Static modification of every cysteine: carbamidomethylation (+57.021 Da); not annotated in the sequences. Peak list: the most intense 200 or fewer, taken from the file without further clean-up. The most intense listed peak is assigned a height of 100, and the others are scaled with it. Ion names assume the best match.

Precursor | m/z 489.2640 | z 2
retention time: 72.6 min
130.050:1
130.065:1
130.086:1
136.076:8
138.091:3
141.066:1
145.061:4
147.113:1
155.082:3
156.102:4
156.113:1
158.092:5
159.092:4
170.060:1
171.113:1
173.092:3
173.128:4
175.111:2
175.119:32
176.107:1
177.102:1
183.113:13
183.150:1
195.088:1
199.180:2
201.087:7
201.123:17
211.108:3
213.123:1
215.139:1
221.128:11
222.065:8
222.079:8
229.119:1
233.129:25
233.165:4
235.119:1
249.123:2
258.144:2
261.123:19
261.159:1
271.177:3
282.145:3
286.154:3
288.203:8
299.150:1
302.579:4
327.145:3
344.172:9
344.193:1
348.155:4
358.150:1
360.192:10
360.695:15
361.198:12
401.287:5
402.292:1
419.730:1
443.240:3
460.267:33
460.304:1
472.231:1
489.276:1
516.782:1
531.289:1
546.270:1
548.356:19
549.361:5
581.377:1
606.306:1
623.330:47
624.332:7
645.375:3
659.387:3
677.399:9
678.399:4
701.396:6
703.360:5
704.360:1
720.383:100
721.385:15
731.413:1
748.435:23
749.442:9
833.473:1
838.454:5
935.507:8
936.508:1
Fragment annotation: y(1)+ +R at 175.119 | y(3)+ +VW at 460.267 | y(4)+ +Y at 623.330 | y(5)+ +P at 720.383 | y(5)++ at 360.695 | y(6)+ +L at 833.473 | b(2)+ +SG at 145.061 | b(3)+ +L at 258.144 | y(1)-NH3+ at 158.092 | y(2)-NH3+ at 344.172 | y(3)-NH3+ at 443.240 | y(4)-NH3+ at 606.306 | y(5)-NH3+ at 703.360 | int GL at 171.113 | int PY-CO at 233.129 | int PY at 261.123 | int VW at 286.154 | int PYV at 360.192 | int PYVW at 546.270 | imm(Y) at 136.076 | imm(W) at 159.092 | y(5)++ isotope at 361.198 | y(4)+ isotope at 624.332 | y(5)-NH3+ isotope at 704.360 | y(5)+ isotope at 721.385
Possible identities: {"SGLPYVWR": "firm, 99%"}
Formula: C47H68N12O11
Precursor error: +0.4 ppm
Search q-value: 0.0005
Protein match: UDP-arabinopyranose mutase (KK1_030734, A0A151RYJ5)
Position in protein: 259-266
Observed mass: 976.513 Da
Looks chimeric with: EVAEFILR (2+), giving b(2)+ at 229.119 | y(2)+ at 288.203 | y(3)+ at 401.287 | y(4)+ at 548.356 | y(5)+ at 677.399 | y(6)+ at 748.435

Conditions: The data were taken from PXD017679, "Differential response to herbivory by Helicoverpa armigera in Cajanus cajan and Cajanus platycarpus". The sample originates from Cajanus cajan. The sample: material: leaf. Proteins were cut into peptides with trypsin. Note that the instrument was Q Exactive HF.